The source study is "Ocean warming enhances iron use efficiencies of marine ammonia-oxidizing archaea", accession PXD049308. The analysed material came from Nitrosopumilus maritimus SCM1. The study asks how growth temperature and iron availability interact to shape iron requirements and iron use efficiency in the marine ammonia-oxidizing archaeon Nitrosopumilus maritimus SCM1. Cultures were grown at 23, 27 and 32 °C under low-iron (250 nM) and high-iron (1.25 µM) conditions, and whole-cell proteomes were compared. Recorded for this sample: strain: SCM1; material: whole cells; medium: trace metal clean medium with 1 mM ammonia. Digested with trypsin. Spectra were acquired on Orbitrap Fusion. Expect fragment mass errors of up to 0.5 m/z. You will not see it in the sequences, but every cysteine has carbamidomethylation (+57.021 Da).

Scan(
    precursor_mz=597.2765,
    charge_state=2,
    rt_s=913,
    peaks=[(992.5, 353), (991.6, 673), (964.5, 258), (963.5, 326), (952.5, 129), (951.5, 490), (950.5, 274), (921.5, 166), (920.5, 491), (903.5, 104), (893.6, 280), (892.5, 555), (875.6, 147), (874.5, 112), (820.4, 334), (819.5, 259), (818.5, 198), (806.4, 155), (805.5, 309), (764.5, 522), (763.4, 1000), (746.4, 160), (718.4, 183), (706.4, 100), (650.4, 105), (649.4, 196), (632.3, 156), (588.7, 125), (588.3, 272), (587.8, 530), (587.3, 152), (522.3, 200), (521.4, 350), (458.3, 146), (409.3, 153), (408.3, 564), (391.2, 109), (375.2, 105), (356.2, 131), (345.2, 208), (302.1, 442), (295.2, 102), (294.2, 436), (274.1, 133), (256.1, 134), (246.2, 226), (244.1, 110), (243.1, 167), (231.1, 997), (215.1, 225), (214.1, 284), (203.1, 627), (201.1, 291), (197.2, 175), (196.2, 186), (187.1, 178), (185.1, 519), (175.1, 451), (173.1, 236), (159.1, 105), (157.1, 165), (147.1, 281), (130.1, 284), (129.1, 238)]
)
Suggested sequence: DDAENQLNFK, 0.99
Mods: none
Cleavages seen: 8 of 9
Protein: Uncharacterized protein (Nmar_1483, A9A4S5)
Protein positions: 186-195
Species: Nitrosopumilus maritimus
What each peak is: y1+ +K at 147.1; y2+ +F at 294.2; y3+ +N at 408.3; y4+ +L at 521.4; y5+ +Q at 649.4; y6+ +N at 763.4; y7+ +E at 892.5; y8+ +A at 963.5; b2+ +DD at 231.1; b3+ +A at 302.1; y1-H2O+ at 129.1; y1-NH3+ at 130.1; y3-NH3+ at 391.2; y5-NH3+ at 632.3; y6-NH3+ at 746.4; y7-H2O+ at 874.5; a2+ at 203.1; a3+ at 274.1; precursor-H2O++ at 587.8; y3+ isotope at 409.3; y5+ isotope at 650.4; y6+ isotope at 764.5; y7+ isotope at 893.6